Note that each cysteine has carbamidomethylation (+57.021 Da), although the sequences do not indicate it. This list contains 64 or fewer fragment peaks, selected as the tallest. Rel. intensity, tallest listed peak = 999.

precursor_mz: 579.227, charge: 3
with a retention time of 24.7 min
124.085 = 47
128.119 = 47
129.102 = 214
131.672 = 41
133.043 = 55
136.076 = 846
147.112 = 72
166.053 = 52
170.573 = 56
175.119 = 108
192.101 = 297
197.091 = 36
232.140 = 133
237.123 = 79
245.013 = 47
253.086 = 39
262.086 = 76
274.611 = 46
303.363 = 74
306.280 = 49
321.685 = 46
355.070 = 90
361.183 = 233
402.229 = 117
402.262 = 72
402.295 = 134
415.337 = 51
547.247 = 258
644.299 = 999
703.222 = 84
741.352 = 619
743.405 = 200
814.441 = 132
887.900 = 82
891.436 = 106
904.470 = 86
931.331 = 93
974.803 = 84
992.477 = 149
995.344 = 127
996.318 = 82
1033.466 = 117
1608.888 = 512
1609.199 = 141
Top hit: CEM[Oxidation]EHYEPPADEGR (99%)
Matched intensity: 52%; Bonds covered: 7 of 13; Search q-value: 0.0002; Protein: High mobility group B1 (HMGB1, Q6RYS1); Location: 72-85; Taxon: Schistosoma mansoni; Measured neutral mass: 1734.659 Da
What each peak is:
mz,ion
175.119,y1
232.140,y2
361.183,y3
547.247,y5
644.299,y6
741.352,y7
1033.466,y9
703.222,b5
931.331,b7-CH4SO
133.043,a1
262.086,a2
136.076,imm Y

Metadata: The biological source of the sample is Schistosoma mansoni. Digestion was done with trypsin. Data were collected on Q Exactive HF.